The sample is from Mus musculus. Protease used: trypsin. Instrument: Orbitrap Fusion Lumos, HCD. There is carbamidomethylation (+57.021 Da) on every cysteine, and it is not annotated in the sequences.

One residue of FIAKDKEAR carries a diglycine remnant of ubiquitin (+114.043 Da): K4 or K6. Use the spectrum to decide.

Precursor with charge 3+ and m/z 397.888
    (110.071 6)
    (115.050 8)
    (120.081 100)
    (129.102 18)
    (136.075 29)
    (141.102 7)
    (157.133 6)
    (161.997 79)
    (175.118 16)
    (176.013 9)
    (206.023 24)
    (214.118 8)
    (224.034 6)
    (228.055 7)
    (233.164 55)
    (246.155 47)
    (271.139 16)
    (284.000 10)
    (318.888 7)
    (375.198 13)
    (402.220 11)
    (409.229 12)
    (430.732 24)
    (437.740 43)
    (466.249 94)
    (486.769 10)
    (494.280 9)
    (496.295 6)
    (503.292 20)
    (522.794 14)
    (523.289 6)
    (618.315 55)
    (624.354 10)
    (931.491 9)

Ion evidence (y4 at 503.292 and y5 at 618.315) fits K4, not K6. site: K4 | peptide: FIAK(gg)DKEAR.

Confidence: 0.99
Peak annotations: immonium F 120.081, y7^2+ 466.249, a2 233.164, y5 618.315, y2 246.155, y6^2+ 430.732, y4 503.292, y1 175.118, y8^2+ 522.794, y3 375.198, b6^2+ 409.229, y7 931.491